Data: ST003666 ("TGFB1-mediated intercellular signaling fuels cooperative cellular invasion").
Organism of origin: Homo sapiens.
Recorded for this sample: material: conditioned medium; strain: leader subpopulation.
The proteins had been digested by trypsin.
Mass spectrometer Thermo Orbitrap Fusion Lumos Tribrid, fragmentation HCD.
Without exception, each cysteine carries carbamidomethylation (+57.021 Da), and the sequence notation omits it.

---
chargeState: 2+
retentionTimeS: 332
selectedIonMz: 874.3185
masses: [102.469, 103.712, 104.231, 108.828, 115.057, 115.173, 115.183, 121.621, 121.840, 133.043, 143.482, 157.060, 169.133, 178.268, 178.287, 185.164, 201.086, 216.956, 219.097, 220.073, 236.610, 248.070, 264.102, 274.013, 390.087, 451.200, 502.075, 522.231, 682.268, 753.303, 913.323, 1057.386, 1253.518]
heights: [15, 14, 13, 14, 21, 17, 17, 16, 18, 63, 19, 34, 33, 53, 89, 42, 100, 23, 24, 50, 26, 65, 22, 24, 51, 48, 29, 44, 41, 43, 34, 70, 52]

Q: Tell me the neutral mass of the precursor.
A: Taking the proton mass 1.00728 off the m/z and then multiplying by 2 gives 1746.622 Da.

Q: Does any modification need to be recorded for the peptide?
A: No reportable modification.

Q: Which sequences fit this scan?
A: CSCSPVGSCACAGSCK
Reliability: near certain

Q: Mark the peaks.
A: y10 at 1057.386, b2 at 248.070, a1 at 133.043, y12 at 1253.518, b3-18 at 390.087, a2 at 220.073, y4 at 451.200, y5 at 522.231, y7 at 753.303, y6 at 682.268, y8 at 913.323

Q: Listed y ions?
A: y4, y5, y6, y7, y8, y10 and y12.

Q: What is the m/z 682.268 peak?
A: The annotation at m/z 682.268 is y6, which stands for the last 6 residues (CAGSCK), charge 1+.

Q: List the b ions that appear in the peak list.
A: b2.

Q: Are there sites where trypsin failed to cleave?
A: No missed sites.